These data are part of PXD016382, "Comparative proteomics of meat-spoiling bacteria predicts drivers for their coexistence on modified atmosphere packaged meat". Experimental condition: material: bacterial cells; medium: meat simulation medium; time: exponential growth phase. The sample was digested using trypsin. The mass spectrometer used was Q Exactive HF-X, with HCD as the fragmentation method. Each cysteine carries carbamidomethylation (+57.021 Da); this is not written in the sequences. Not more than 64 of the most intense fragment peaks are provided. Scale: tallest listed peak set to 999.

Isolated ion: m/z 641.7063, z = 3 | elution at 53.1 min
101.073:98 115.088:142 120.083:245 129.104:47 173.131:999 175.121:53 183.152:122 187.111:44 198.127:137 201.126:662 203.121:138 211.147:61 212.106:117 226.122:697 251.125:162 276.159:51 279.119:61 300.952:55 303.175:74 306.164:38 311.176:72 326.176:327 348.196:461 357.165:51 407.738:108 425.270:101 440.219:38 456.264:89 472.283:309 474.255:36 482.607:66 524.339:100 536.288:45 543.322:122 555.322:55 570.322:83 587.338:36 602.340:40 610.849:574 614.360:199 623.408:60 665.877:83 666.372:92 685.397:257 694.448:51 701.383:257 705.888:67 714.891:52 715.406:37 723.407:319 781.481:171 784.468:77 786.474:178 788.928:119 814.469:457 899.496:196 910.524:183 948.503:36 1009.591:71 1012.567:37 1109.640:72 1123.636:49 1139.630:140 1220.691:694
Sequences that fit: {"RPGYINLPIDVAAAPVEK": 0.99}
Modified residues: none
Molecular formula: C88H143N23O25
Taxon: Brochothrix thermosphacta
Peak labels:
y1-18 129.104
y2 276.159
int(AAAP) 311.176
int(PID) 326.176
b7^2 407.738
b8^2 456.264
y4 472.283
b4 474.255
y5 543.322
y11^2 555.322
b10^2 570.322
b5 587.338
b11-18^2 610.849
y6 614.360
y7 685.397
b6 701.383
y8 784.468
a7 786.474
b7 814.469
y9 899.496
y11 1109.640
b10 1139.630
b11-18 1220.691
Looks chimeric with: TVFMPQPNVESAVVHLR (3+), giving y1 175.121, b2 201.126, b3 348.196, y3 425.270, y4 524.339, y5 623.408, y6 694.448, y7 781.481, y8 910.524, y9 1009.591, y10 1123.636